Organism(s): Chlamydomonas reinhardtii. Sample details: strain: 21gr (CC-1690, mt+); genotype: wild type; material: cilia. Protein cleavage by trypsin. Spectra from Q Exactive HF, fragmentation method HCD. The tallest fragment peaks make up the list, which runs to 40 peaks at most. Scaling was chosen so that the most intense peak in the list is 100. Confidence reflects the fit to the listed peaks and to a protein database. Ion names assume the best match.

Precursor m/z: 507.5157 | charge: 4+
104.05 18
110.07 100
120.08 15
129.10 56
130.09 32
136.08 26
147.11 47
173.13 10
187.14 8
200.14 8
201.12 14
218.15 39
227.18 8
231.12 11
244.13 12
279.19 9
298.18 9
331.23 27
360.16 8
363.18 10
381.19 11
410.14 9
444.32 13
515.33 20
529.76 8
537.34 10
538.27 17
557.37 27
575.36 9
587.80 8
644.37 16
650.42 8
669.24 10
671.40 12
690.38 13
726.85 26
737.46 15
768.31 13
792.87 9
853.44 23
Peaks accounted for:
147.11	y1
218.15	y2
331.23	y3
444.32	y4
575.36	y5
690.38	y6
853.44	y7
244.13	b2
381.19	b3
538.27	b9 2+
587.80	b10 2+
726.85	b12 2+
129.10	y1-H2O
130.09	y1-NH3
200.14	y2-H2O
201.12	y2-NH3
363.18	b3-H2O
529.76	b9-NH3 2+
227.18	int. LL
360.16	int. DML
410.14	int. YDM
104.05	imm M
110.07	imm H
136.08	imm Y
Top hit: DKHNTTLQHVYDMLLAK
Posterior probability: 99%
Runners-up: none
Elemental formula: C89H143N25O27S | Mass error: +1.5 ppm | Matched intensity: 73% | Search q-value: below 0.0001 | From protein: Flagellar associated protein (CHLRE_14g614850v5, A0A2K3CXH6) | Location: 1417-1433